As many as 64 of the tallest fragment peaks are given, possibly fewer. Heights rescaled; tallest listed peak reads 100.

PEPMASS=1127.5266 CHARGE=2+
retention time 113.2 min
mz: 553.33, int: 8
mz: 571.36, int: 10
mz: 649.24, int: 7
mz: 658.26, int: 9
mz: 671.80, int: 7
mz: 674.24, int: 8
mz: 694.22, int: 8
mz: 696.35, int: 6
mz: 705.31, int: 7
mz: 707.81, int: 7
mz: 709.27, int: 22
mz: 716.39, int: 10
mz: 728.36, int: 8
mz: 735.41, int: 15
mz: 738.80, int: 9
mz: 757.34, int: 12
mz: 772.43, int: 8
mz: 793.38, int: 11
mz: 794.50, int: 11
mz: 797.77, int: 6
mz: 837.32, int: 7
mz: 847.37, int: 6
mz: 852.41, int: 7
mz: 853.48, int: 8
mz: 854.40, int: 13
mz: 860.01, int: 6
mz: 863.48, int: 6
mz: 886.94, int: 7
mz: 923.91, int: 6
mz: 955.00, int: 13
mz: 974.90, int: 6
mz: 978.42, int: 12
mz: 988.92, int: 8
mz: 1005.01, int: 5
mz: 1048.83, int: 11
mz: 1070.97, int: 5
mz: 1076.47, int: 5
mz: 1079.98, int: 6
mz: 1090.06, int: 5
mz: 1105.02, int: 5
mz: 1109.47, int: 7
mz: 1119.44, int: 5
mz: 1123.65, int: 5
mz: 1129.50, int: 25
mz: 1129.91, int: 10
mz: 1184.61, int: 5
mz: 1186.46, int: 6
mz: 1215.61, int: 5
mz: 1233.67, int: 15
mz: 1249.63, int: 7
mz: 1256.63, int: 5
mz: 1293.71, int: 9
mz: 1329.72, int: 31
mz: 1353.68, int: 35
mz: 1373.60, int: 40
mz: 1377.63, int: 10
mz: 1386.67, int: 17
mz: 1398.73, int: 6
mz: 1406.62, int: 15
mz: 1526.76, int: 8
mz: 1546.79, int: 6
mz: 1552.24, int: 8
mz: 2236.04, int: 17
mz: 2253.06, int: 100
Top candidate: LATTALYFTYSALEEEM[Oxidation]ER
Certainty: possible
Neutral mass: 2253.039 Da
Interpreted peaks: y5+ (709.27); y9+ (1109.47); y11+ (1373.60); y18++ (1070.97); b6-H2O+ (553.33); b7-H2O+ (716.39); b8-H2O+ (863.48); b13-H2O+ (1398.73)

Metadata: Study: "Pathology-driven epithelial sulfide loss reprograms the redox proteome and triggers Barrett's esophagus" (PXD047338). The sample was prepared from Homo sapiens. Experimental condition: material: esophageal biopsy. Protease: trypsin. Instrument | timsTOF Pro 2.